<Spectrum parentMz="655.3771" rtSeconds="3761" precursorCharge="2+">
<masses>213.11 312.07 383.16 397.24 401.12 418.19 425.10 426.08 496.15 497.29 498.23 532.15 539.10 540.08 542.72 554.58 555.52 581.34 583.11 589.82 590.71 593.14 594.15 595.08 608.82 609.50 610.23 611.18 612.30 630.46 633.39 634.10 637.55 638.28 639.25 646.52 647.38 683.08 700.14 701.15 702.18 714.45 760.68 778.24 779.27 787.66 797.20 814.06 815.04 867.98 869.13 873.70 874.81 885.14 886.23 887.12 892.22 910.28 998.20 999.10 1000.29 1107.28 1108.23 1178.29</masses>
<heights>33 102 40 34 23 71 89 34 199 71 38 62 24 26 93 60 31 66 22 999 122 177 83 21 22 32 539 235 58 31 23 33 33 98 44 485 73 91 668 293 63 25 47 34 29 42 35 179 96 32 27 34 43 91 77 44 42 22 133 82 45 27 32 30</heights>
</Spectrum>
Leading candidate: VLVIANPANTNAL (99%)
PTMs: none | Formula: C58H100N16O18 | Theoretical neutral mass: 1308.7402 Da | Precursor neutral mass: 1308.740 Da | Peptide ends: one end was not made by the enzyme | Order not shown by the fragments: V1-L2, P7-A8, T10-N11, A12-L13
Fragment annotation: b2 (213.11), b3 (312.07), b4 (425.10), b4 iso1 (426.08), b5 (496.15), b5 iso1 (497.29), y5 (532.15), b6-NH3 (593.14), b6-NH3 iso1 (594.15), b6 (610.23), b6 iso1 (611.18), parent-H2O++ (646.52), y7-NH3 (683.08), y7 (700.14), y7 iso1 (701.15), b8 (778.24), y8-NH3 (797.20), y8 (814.06), y8 iso1 (815.04), y9 (885.14), b9 (892.22), y10 (998.20), y10 iso1 (999.10), b11 (1107.28)

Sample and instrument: Proteins were proteolysed with trypsin. Fragmentation | CID. Expect fragment mass errors of up to 0.5 m/z.